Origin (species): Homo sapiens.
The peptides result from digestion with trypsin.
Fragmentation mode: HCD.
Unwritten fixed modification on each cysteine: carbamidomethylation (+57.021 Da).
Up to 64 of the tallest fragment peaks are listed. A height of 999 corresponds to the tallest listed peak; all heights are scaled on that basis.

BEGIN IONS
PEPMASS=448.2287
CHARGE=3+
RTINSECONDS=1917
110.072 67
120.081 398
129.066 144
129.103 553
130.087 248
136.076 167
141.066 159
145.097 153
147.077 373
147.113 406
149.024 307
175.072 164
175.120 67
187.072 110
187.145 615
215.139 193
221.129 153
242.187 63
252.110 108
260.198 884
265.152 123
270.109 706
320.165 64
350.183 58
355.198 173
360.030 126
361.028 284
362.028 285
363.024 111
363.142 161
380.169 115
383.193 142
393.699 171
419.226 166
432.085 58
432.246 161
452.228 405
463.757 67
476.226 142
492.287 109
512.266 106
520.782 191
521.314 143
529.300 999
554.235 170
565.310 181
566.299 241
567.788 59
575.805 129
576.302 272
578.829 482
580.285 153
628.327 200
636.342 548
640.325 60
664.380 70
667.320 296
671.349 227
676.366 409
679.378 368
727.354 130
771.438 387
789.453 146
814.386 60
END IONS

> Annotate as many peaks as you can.
110.072 -> imm(H), 120.081 -> imm(F), 129.103 -> y1-H2O, 130.087 -> y1-NH3, 147.077 -> a2, 147.113 -> y1, 175.072 -> b2, 242.187 -> y2-H2O, 252.110 -> internal NH, 260.198 -> y2, 265.152 -> y5^2, 270.109 -> internal PGD, 380.169 -> internal QNH, 383.193 -> internal PGDL, 432.246 -> y4, 463.757 -> y8^2, 476.226 -> b9-NH3^2, 512.266 -> internal NHLF, 520.782 -> y9^2, 529.300 -> y5, 554.235 -> b5, 575.805 -> y10-H2O^2, 576.302 -> y10-NH3^2, 628.327 -> y11^2, 667.320 -> b6, 676.366 -> y6, 771.438 -> y7-H2O, 789.453 -> y7, 814.386 -> b7

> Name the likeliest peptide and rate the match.
1) SSQNHLFPGDLK (confident, 99%)

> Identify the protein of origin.
Protein TASOR 2 (TASOR2, Q5VWN6), residues 1613 to 1624.

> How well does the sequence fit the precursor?
The error is -2.6 ppm, given a calculated m/z of 448.2298.

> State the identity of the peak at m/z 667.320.
You are looking at b6 at m/z 667.320, which corresponds to the first 6 residues (SSQNHL), charge 1+.

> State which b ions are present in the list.
b2, b5, b6 and b7.